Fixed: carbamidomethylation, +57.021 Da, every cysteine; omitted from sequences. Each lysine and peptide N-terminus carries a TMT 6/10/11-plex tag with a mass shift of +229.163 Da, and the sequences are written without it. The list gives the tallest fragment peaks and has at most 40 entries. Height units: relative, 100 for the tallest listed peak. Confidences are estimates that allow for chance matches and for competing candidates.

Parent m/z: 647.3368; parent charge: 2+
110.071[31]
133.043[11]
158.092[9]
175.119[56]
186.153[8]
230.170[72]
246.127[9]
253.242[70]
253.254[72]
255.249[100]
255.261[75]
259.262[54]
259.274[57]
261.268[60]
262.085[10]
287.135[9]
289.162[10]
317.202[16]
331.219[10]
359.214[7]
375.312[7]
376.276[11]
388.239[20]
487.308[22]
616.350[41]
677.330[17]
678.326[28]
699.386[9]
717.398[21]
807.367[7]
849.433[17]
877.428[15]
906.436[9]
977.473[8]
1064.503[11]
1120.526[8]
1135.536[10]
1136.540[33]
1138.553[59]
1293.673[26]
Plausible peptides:
1. SAVETCIER (high, 99%)
Mods: only the fixed ones; Calculated mass: 1292.6597 Da; Precursor error: -0.5 ppm; Cleavages seen: 7 of 8; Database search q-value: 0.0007; Source protein: Hydroxysteroid dehydrogenase-like protein 2 (MGAL_10B052706, A0A8B6CAE8); Location: 74-82; Species: Mytilus galloprovincialis; Measured neutral mass: 1292.659 Da
Matched peaks: cleaved tag (230.170); y1+ (175.119); b4+ (616.350); y5+ (678.326); precursor+ (1293.673); b3+ (487.308); b5+ (717.398); b2+ (388.239); a6+ (849.433); b1+ (317.202); b6+ (877.428); immonium C(cam) (133.043); y7+ (906.436); b5-H2O+ (699.386); y2-NH3+ (287.135); y1-NH3+ (158.092); y8+ (977.473); y6+ (807.367)

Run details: The specimen is from Mytilus galloprovincialis. The sample: material: oocytes; multiplexed conditions: seawater control, DMSO 1.5 M, ethylene glycol 1.5 M, each cryoprotectant with flash freezing or monitored slow freezing; fraction: 1. Cleaved with trypsin. Measured on LTQ Orbitrap Elite.